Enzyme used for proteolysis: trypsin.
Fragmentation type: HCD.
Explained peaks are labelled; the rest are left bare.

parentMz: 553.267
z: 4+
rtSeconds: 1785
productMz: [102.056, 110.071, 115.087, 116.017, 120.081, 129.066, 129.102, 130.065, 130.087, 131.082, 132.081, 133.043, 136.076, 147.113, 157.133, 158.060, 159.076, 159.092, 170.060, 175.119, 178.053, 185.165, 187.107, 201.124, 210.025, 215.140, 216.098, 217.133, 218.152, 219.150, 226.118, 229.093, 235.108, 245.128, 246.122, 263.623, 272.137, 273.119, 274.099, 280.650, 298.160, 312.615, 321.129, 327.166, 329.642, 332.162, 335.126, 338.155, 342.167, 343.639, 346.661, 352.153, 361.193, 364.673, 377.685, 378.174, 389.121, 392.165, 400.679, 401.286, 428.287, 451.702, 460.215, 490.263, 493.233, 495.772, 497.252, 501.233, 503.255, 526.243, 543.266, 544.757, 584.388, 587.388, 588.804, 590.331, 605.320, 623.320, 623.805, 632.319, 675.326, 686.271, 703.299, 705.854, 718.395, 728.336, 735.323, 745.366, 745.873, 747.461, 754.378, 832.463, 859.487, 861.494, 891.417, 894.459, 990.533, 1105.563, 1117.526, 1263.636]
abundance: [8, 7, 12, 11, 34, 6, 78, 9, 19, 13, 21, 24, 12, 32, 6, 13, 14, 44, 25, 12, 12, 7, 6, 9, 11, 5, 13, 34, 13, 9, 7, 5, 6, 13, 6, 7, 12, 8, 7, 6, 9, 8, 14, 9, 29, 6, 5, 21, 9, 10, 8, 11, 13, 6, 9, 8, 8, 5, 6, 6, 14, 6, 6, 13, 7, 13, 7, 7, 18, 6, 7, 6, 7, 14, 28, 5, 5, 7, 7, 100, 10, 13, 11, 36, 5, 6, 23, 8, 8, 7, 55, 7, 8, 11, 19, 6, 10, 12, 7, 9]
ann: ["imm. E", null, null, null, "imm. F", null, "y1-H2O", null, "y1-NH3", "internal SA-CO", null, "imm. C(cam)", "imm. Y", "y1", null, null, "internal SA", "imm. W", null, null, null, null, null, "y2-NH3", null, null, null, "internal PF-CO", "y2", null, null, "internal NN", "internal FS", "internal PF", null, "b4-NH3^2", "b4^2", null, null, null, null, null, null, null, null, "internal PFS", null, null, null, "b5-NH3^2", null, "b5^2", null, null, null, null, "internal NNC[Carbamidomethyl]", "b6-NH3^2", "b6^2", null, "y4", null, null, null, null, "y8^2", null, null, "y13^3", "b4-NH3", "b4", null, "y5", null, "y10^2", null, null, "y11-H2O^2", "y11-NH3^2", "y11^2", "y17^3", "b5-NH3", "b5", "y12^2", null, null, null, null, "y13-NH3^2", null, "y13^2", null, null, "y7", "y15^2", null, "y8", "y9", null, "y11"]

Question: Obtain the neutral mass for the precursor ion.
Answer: Take the m/z, subtract 1.00728, multiply what remains by 4, and you get 2209.039 Da.

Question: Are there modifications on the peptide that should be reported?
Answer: Yes, list carbamidomethylation on C5.

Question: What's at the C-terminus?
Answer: Lysine, K.

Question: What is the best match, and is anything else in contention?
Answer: WKNNC[Carbamidomethyl]PFSADENYRPLAK
How sure: almost certain, 99%

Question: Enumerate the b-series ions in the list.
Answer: b4, b5 and b6.